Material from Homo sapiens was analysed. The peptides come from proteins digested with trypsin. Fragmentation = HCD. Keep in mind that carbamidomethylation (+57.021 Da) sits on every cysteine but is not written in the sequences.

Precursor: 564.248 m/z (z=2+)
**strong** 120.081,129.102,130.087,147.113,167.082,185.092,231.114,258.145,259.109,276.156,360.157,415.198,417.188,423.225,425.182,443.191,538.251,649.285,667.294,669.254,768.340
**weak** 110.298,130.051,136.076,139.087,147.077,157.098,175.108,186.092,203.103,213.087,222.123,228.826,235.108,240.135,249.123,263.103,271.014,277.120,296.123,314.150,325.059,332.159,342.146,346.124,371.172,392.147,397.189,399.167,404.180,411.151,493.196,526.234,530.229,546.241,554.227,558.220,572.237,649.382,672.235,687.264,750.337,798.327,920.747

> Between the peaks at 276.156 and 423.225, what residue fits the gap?
The gap is 147.069, which matches phenylalanine (F), residue mass 147.068.

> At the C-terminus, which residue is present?
K = lysine.

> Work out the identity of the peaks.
[(538.25, "y4"), (667.29, "y5"), (231.11, "a2"), (423.23, "y3"), (147.11, "y1"), (130.09, "y1-NH3"), (120.08, "immonium F"), (768.34, "y6"), (185.09, "internal-TT-H2O"), (649.29, "y5-H2O"), (443.19, "b4-H2O"), (258.15, "y2-H2O"), (129.10, "y1-H2O"), (259.11, "b2"), (276.16, "y2"), (360.16, "b3"), (342.15, "b3-H2O"), (235.11, "internal-DF-CO"), (203.10, "internal-TT"), (277.12, "internal-FE"), (175.11, "internal-TT-CO"), (249.12, "internal-FT"), (687.26, "b6-H2O"), (346.12, "internal-TED"), (750.34, "y6-H2O"), (263.10, "internal-DF"), (392.15, "internal-EDF"), (572.24, "b5-H2O"), (493.20, "internal-TEDF"), (332.16, "a3")]

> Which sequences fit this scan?
(pyro)-QFTTEDFEK, probability 99%

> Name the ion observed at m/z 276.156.
m/z 276.156 corresponds to y2, i.e. the last 2 residues (EK), charge 1+.

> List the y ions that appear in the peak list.
y1, y2, y3, y4, y5 and y6.

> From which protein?
Minichromosome maintenance domain-containing protein 2 (MCMDC2, Q4G0Z9), residues 534 to 542.

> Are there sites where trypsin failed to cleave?
Missed cleavages: none.